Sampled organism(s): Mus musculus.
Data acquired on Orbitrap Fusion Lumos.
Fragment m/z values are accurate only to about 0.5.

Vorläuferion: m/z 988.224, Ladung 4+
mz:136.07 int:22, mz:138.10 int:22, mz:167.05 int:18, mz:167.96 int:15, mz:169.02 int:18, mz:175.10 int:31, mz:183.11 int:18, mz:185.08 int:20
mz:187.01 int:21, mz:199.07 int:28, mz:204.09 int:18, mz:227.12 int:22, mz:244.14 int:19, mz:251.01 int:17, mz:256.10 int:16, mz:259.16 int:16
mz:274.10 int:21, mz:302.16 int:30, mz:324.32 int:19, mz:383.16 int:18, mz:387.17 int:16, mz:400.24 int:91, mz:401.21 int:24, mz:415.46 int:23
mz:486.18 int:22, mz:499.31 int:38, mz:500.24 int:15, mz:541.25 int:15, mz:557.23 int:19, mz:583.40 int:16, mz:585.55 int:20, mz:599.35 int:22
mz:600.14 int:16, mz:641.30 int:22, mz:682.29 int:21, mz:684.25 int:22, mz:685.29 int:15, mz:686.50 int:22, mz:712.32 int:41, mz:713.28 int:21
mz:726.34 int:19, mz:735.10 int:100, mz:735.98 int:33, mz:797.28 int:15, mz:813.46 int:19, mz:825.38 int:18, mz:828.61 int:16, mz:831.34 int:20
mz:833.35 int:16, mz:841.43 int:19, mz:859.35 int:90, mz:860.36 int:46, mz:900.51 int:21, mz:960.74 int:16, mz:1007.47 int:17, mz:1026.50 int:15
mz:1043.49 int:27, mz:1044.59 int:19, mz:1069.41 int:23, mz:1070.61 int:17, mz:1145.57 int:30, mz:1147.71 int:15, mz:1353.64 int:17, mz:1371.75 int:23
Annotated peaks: nothing assigned
Assignment: no peptide assigned
Measured neutral mass: 3948.867 Da